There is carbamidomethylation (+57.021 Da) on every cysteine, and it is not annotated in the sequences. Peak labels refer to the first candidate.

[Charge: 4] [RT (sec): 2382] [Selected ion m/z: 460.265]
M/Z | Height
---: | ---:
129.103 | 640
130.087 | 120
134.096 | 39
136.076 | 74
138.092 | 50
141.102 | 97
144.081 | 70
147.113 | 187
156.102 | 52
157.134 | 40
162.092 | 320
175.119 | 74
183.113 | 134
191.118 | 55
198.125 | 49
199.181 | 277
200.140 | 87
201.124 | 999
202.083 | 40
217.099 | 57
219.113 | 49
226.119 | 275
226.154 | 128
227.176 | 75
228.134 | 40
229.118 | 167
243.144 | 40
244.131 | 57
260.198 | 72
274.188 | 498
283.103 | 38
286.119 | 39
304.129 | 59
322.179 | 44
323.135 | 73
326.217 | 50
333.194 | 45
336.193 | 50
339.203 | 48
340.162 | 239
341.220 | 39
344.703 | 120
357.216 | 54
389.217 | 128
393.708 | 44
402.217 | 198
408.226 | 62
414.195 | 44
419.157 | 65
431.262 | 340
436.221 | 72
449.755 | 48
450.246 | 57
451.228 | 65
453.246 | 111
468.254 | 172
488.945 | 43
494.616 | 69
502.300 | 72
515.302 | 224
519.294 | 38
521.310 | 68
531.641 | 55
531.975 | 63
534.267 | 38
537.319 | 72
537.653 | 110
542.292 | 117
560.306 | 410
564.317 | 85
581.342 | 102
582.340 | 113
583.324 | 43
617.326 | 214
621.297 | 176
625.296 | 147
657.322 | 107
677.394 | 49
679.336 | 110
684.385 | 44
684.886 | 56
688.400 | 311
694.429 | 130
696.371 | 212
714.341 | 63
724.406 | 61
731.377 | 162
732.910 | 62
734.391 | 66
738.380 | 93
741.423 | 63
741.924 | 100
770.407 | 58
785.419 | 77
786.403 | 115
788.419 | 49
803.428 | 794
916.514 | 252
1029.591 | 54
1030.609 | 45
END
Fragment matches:
y1: 147.113
y2: 260.198
y4: 431.262
y5: 560.306
y6: 688.400
y6²⁺: 344.703
y7: 803.428
y7²⁺: 402.217
y8: 916.514
y9: 1029.591
y9²⁺: 515.302
y13²⁺: 741.423
y13³⁺: 494.616
y14³⁺: 537.319
b2: 229.118
b3: 357.216
b6: 696.371
b13²⁺: 732.910
b13³⁺: 488.945
y1-H2O: 129.103
y1-NH3: 130.087
y5-H2O: 542.292
y6-NH3²⁺: 336.193
y7-H2O: 785.419
y7-NH3: 786.403
y7-NH3²⁺: 393.708
y8-H2O²⁺: 449.755
y8-NH3²⁺: 450.246
y12-NH3²⁺: 684.385
b3-H2O: 339.203
b5-H2O: 564.317
a2: 201.124
internal PQ-CO: 198.125
internal LL-CO: 199.181
internal NL-CO: 200.140
internal PQ: 226.119
internal KP: 226.154
internal LL: 227.176
internal NL: 228.134
internal DK: 244.131
internal PQN: 340.162
internal NLL: 341.220
internal PQNL: 453.246
y14³⁺ iso1: 537.653
y12-NH3²⁺ iso1: 684.886
y13²⁺ iso1: 741.924
Suggested sequence: DLKPQNLLIDKEGNLK
P(correct): 99%
Runners-up: none
Molecular formula: C81H140N22O26 | Calculated mass: 1837.0309 Da | Cleavages seen: 12 of 15 | Taxon: Gibberella zeae | Order not fixed by the main ion series: D1-L2, P4-N6

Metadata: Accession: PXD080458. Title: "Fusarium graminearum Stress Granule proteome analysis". The sample was prepared from Fusarium graminearum. Sample conditions: extract: stress granule-enriched fraction. Digest: trypsin. MS/MS acquired on Q Exactive.